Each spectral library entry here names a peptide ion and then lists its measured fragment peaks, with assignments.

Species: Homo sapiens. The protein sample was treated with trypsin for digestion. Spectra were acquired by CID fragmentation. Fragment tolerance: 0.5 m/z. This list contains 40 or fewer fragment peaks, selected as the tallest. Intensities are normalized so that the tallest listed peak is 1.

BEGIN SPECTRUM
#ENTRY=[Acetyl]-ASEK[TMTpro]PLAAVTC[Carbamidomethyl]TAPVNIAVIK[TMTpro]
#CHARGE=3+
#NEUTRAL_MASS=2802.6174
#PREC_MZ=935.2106
451.28 = 0.510 <y1> / 557.80 = 0.125 <b8^2+> / 564.40 = 0.513 <y2> / 565.34 = 0.148 <y2 isotope> /
579.30 = 0.114 <y8^2+> / 607.32 = 0.198 <b9^2+> / 607.84 = 0.109 / 657.83 = 0.226 <b10^2+> /
658.41 = 0.270 / 663.48 = 0.230 <y3> / 734.52 = 0.484 <y4> / 735.49 = 0.185 <y4 isotope> /
762.42 = 0.237 <b4> / 814.86 = 0.354 <b13-18^2+> / 815.38 = 0.528 / 815.99 = 0.212 /
899.23 = 0.139 / 915.43 = 0.103 / 961.55 = 0.105 <y6> / 1035.51 = 0.339 /
1036.03 = 1.000 <b17^2+> / 1036.54 = 0.328 / 1037.23 = 0.110 / 1070.95 = 0.093 /
1071.51 = 0.281 <b18^2+> / 1072.03 = 0.112 / 1120.57 = 0.138 / 1121.05 = 0.431 <b19^2+> /
1121.73 = 0.288 / 1157.74 = 0.793 <y8> / 1158.72 = 0.700 <y8 isotope> / 1159.72 = 0.131 /
1177.07 = 0.111 / 1177.59 = 0.361 <b20^2+> / 1178.11 = 0.228 / 1213.65 = 0.187 <b9> /
1214.60 = 0.153 <b9 isotope> / 1229.74 = 0.108 / 1646.81 = 0.227 <b13> / 1647.82 = 0.322
END SPECTRUM
Confidence in the match: confident, 99%

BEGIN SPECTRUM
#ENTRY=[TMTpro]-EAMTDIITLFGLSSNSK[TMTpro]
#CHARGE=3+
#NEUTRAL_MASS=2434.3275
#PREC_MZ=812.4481
451.25 = 0.340 <y1> / 483.19 = 0.068 <b6^2+> / 538.30 = 0.376 <y2> / 581.23 = 0.175 <b8-18^2+> /
581.79 = 0.092 / 590.25 = 0.092 <b8^2+> / 634.26 = 0.061 <y3-18> / 635.34 = 0.153 <y3-17> /
637.77 = 0.739 <b9-18^2+> / 638.37 = 0.367 / 646.79 = 0.195 <b9^2+> / 652.36 = 0.288 <y3> /
653.29 = 0.074 <y3 isotope> / 720.30 = 0.338 <b10^2+> / 720.78 = 0.177 / 721.39 = 0.129 /
722.35 = 0.168 <y4-17> / 739.40 = 0.365 <y4> / 740.34 = 0.084 <y4 isotope> / 748.29 = 0.116 /
748.86 = 1.000 <b11^2+> / 749.46 = 0.555 / 790.38 = 0.085 / 791.49 = 0.132 /
794.43 = 0.223 / 795.13 = 0.116 / 800.34 = 0.071 / 800.78 = 0.166 /
826.43 = 0.311 <y5> / 827.40 = 0.087 <y5 isotope> / 848.89 = 0.295 <b13^2+> / 849.37 = 0.197 /
883.38 = 0.074 <b14-18^2+> / 965.44 = 0.082 <b6> / 979.54 = 0.073 <y7-17> / 992.95 = 0.436 <b16^2+> /
993.51 = 0.378 / 996.53 = 0.143 <y7> / 1078.56 = 0.159 <b7> / 1292.62 = 0.077 <b9>
END SPECTRUM
Confidence in the match: confident, 99%

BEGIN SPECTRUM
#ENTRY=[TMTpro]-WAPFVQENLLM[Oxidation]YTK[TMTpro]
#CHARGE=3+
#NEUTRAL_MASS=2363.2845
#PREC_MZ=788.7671
451.27 = 0.526 <y1> / 491.34 = 0.112 <b1> / 552.31 = 0.657 <y2> / 562.29 = 0.152 <b2> /
658.96 = 0.108 / 659.38 = 0.127 <b3> / 691.38 = 0.156 / 694.76 = 0.099 /
695.35 = 1.000 <b9^2+> / 695.97 = 0.401 / 697.40 = 0.124 <y3-18> / 715.44 = 0.585 <y3> /
716.34 = 0.130 <y3 isotope> / 720.79 = 0.097 / 739.30 = 0.123 / 743.29 = 0.114 /
744.50 = 0.124 / 745.27 = 0.117 / 751.88 = 0.393 <b10^2+> / 752.40 = 0.223 /
760.39 = 0.163 / 761.40 = 0.179 / 767.47 = 0.177 / 776.91 = 0.157 /
777.38 = 0.125 / 825.40 = 0.593 <b11^2+> / 825.87 = 0.280 / 844.45 = 0.107 <y4-18 or y11-18^2+> /
862.40 = 0.393 <y4> / 873.53 = 0.110 / 905.45 = 0.233 <b5> / 906.92 = 0.153 <b12^2+> /
907.38 = 0.125 / 918.85 = 0.139 / 957.42 = 0.389 <b13^2+> / 957.92 = 0.158 /
975.52 = 0.161 <y5> / 999.74 = 0.104 / 1009.57 = 0.100 / 1162.62 = 0.104 <b7>
END SPECTRUM
Confidence in the match: confident, 99%